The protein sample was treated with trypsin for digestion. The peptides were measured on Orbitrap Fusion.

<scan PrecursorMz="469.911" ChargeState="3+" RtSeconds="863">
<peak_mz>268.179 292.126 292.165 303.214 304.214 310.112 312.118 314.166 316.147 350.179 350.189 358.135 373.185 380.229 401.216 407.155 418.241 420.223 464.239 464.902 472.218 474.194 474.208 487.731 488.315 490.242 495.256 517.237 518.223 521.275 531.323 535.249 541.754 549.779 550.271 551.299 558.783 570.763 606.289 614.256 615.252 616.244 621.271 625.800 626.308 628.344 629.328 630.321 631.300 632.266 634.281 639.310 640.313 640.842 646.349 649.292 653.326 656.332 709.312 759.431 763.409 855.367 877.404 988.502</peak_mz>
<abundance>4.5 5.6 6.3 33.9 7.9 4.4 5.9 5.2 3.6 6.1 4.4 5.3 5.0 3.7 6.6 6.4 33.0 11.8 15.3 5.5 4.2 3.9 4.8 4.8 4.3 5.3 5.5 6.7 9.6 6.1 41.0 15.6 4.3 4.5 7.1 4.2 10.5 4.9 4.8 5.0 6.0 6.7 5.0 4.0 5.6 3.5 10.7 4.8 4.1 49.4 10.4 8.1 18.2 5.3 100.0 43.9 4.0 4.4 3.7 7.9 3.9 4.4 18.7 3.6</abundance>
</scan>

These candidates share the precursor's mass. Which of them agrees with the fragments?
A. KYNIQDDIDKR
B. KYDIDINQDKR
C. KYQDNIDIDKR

Choice C (KYQDNIDIDKR). Matched b and y ions by option: 8 for A, 5 for B and 13 for C.

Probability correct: 99%
Marked peaks: y2 +KR 303.214, y3 +D 418.241, y4 +I 531.323, y5 +D 646.349, y6 +I 759.431, y8 +DN 988.502, y9^2 +Q 558.783, y10^2 +Y 640.313, b2 +KY 292.165, b3 +Q 420.223, b4 +D 535.249, b5 +N 649.292, b7 +ID 877.404, y3-17 401.216, y5-18 628.344, y5-17 629.328, y9-18^2 549.779, y9-17^2 550.271, b4-18 517.237, b4-17 518.223, b5-17 632.266, b5-18^2 316.147, precursor-17^3 464.239, internal YQ 292.126, internal QDN 358.135, internal YQD 407.155